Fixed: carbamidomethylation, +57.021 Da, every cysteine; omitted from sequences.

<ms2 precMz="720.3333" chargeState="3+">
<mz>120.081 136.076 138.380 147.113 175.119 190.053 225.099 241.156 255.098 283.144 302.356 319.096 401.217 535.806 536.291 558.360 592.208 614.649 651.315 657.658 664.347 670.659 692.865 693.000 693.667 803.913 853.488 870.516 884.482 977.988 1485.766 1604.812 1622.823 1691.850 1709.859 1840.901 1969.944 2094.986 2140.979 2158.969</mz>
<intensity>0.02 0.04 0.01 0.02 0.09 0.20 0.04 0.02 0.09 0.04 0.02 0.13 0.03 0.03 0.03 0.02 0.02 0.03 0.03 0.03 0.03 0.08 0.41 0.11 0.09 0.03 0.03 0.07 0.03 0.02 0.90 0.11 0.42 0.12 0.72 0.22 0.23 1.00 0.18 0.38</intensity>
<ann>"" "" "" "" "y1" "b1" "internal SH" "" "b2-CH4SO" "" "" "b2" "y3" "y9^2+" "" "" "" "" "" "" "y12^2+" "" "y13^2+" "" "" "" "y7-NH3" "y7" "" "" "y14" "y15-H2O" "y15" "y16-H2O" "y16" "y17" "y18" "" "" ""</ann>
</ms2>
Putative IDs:
* [+42.0106]-M[+15.9949]EMSHTGGAEAESLLRPER (99%)
Chemical formula: C87H143N27O33S2
Precursor mass error: -0.1 ppm
Bonds covered: 11 of 18
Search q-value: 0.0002
From protein: Equilibrative nucleoside transporter 1-like isoform X1 (LOC113494769, A0A7E5VL69)
Location: 1-19
Observed mass: 2157.978 Da

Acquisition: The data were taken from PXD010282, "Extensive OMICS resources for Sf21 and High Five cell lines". Organisms in this study: Spodoptera frugiperda and Trichoplusia ni. Experimental condition: strain: High Five; material: cells; extract: tryptic peptides, high pH reversed-phase prefractionated; method: MaxQuant Andromeda peak list, HCD FTMS. Digestion protease: trypsin. Processing: isotope clusters collapsed and converted to charge 1; other peaks left as measured.